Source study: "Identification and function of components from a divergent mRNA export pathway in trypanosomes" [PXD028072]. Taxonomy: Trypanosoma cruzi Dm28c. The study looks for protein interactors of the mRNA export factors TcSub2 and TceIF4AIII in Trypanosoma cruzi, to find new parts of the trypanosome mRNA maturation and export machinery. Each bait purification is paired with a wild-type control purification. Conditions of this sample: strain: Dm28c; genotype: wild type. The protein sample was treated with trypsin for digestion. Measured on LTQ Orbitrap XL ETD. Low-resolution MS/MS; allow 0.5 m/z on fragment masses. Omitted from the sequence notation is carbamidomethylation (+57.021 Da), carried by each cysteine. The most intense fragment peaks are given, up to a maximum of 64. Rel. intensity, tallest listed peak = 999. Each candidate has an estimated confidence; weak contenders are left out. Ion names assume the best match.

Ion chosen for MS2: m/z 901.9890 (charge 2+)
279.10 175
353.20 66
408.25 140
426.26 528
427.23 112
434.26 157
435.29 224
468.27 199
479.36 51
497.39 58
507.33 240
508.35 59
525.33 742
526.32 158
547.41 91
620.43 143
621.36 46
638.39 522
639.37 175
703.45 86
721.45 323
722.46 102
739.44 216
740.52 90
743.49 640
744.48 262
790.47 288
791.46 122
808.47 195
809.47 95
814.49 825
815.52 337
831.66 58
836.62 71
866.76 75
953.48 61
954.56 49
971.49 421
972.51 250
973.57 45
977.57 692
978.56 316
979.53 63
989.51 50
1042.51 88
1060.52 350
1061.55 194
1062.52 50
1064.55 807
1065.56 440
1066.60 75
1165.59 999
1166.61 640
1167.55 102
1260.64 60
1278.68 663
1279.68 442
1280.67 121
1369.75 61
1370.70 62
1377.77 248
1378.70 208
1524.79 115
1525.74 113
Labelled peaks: y4+ (434.26); y5+ (547.41); y7+ (743.49); y8+ (814.49); y9+ (977.57); y10+ (1064.55); y11+ (1165.59); y12+ (1278.68); y13+ (1377.77); y14+ (1524.79); y15++ (831.66); b2+ (279.10); b3+ (426.26); b4+ (525.33); b5+ (638.39); b6+ (739.44); b8+ (989.51); b9+ (1060.52); b12+ (1369.75); y12-H2O+ (1260.64); b3-H2O+ (408.25); b4-H2O+ (507.33); b5-H2O+ (620.43); b6-H2O+ (721.45); b7-H2O+ (808.47); b8-H2O+ (971.49); b9-H2O+ (1042.51); a4+ (497.39); b3+ iso1 (427.23); b4-H2O+ iso1 (508.35); b4+ iso1 (526.32); b5+ iso1 (639.37); b6-H2O+ iso1 (722.46); b6+ iso1 (740.52); y7+ iso1 (744.48); b7-H2O+ iso1 (809.47); y8+ iso1 (815.52); b8-H2O+ iso1 (972.51); y9+ iso1 (978.56); b9+ iso1 (1061.55); y10+ iso1 (1065.56); y11+ iso1 (1166.61); y12+ iso1 (1279.68); b12+ iso1 (1370.70); y13+ iso1 (1378.70); y14+ iso1 (1525.74)
Shortlist:
  [+27.9949]-IHFVLTSYAPVISAEK	85%
Monoisotopic mass: 1801.9614 Da | Precursor error: +1.1 ppm | Explained intensity: 88% | Cleavages seen: 11 of 15 | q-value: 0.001 | Neutral mass: 1801.963 Da | Residues the ladder does not order: P10-V11, S13-K16